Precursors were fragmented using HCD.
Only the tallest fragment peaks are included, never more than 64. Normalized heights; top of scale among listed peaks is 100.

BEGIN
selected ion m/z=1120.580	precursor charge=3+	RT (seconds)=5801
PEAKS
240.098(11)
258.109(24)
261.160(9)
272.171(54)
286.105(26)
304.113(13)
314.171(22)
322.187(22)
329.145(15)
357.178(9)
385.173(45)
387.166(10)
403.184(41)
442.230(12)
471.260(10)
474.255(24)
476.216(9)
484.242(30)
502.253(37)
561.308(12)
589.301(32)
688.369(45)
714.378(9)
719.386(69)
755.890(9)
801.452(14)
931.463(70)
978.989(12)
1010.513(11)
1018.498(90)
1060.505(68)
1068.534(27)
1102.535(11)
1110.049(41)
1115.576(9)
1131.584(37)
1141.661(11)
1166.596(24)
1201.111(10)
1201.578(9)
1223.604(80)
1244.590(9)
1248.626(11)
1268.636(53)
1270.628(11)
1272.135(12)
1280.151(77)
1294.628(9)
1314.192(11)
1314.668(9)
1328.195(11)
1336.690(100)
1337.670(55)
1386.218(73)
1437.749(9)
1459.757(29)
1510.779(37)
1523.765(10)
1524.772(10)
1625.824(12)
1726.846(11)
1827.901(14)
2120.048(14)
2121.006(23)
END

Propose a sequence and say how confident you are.
LAEQFVLLNLVYETTDKHLSPDGQ[+0.9840]YVPRI, probability 90%

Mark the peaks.
y(23)++: 1336.690
y(21)++: 1223.604
y(22)++: 1280.151
y(24)++: 1386.218
y(8)-NH3: 931.463
y(18)++: 1060.505
b(6): 688.369
y(19)++: 1110.049
y(13): 1510.779
b(5): 589.301
y(25)++: 1459.757
int(EQ): 258.109
y(20)++: 1166.596
b(3): 314.171
int(AEQ): 329.145
y(18): 2120.048
b(7): 801.452
y(16): 1827.901
y(17)++: 978.989
y(14): 1625.824
b(4): 442.230
b(10): 1141.661
y(15): 1726.846
y(23)-NH3++: 1328.195
int(EQ-H2O): 240.098
int(AEQF): 476.216
y(13)++: 755.890

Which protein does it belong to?
Anterior gradient protein 2 homolog (AGR2, O95994), residues 100 to 128.

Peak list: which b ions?
b3, b4, b5, b6, b7 and b10.